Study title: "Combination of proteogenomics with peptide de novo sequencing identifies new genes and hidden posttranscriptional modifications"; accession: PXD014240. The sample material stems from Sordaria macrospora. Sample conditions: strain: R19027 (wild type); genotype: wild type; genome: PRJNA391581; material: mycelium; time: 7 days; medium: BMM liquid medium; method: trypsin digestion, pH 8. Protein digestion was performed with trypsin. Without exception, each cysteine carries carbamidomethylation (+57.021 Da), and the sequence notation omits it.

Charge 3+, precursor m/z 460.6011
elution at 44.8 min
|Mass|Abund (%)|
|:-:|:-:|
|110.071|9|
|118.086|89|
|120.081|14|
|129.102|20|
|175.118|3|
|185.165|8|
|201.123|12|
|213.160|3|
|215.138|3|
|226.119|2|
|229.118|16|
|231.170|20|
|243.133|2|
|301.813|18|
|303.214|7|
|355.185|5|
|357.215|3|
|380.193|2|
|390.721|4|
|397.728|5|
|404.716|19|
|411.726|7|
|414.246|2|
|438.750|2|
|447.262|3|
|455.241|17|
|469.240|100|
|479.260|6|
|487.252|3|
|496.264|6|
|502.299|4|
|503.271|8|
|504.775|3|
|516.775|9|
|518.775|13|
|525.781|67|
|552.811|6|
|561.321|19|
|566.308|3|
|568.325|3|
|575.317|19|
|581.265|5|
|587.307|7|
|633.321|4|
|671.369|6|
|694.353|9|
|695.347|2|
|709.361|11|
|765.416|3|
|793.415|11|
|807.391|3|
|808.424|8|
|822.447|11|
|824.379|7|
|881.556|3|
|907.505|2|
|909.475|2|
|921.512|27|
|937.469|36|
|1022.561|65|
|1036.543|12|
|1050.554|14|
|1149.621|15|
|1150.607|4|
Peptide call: IDKSQVHEIVLV (confidence 99%)
Formula: C62H106N16O19
Monoisotopic mass: 1378.7820 Da
Backbone bonds with an ion: 8 of 11
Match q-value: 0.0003
Protein: Heat shock protein 70 (SMACR_08900, A0A8S8ZGZ7)
Precursor neutral mass: 1378.781 Da
Termini: one end was not made by the enzyme
Stretches of unproven order: I1-D2, S4-V6
Fragment ions: 469.24 is b8++, 118.09 is y1, 525.78 is b9++, 1022.56 is a9, 937.47 is b8, 231.17 is y2, 404.72 is b7++, 575.32 is b10++, 229.12 is b2, 1149.62 is b10, 1050.55 is b9, 201.12 is a2, 110.07 is H immonium, 516.78 is b9-H2O++, 808.42 is b7, 671.37 is b6, 479.26 is int. VHEI, 566.31 is b10-H2O++, 215.14 is int. EI-CO, 357.22 is b3, 213.16 is y2-H2O, 380.19 is int. HEI, 909.48 is a8, 243.13 is int. EI